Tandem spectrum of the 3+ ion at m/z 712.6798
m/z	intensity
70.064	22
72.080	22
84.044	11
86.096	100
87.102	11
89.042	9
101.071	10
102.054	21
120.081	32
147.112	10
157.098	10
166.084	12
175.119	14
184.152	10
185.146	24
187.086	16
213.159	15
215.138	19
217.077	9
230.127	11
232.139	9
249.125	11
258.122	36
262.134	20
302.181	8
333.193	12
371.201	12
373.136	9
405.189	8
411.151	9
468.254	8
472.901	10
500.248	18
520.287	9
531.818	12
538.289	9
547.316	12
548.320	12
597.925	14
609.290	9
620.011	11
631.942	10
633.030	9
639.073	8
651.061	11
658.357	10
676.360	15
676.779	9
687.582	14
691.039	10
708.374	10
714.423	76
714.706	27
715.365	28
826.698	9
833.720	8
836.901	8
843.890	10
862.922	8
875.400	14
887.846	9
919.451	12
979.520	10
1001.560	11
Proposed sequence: AWIELEQAFENEETITGR
Posterior probability: 0.99
Chemical formula: C94H142N24O33
Precursor mass error: +0.2 ppm
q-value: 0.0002
Protein: 30S ribosomal protein S1 (rpsA, G4SWF8)
Location: 94-111
Organism: Methylotuvimicrobium alcaliphilum
Interpreted peaks:
70.064	22	none
72.080	22	none
84.044	11	immonium E-H2O
86.096	100	immonium L/I
87.102	11	none
89.042	9	none
101.071	10	immonium Q
102.054	21	immonium E
120.081	32	immonium F
147.112	10	none
157.098	10	none
166.084	12	none
175.119	14	y1
184.152	10	none
185.146	24	none
187.086	16	none
213.159	15	none
215.138	19	none
217.077	9	none
230.127	11	a2
232.139	9	y2
249.125	11	none
258.122	36	b2
262.134	20	none
302.181	8	none
333.193	12	y3
371.201	12	b3
373.136	9	int ENE
405.189	8	none
411.151	9	none
468.254	8	none
472.901	10	none
500.248	18	b4
520.287	9	none
531.818	12	none
538.289	9	none
547.316	12	y5
548.320	12	none
597.925	14	none
609.290	9	none
620.011	11	none
631.942	10	none
633.030	9	none
639.073	8	none
651.061	11	none
658.357	10	y6-H2O
676.360	15	y6
676.779	9	none
687.582	14	none
691.039	10	none
708.374	10	none
714.423	76	none
714.706	27	none
715.365	28	none
826.698	9	none
833.720	8	none
836.901	8	none
843.890	10	none
862.922	8	none
875.400	14	none
887.846	9	none
919.451	12	y8
979.520	10	none
1001.560	11	none

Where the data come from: The sample analysed here came from Methylotuvimicrobium alcaliphilum 20Z. Batch cultures in 10 ml Pi medium (3% NaCl) under methane:air at 30°C; cells harvested at 24 and 48 h, stored at −80°C; whole-proteome digestion and LC-MS/MS per published protocol; label-free NSAF quantification. Sample details: material: cells; medium: Pi medium with methane. Proteolysis: trypsin. Acquisition was done on 6550 iFunnel Q-TOF LC/MS.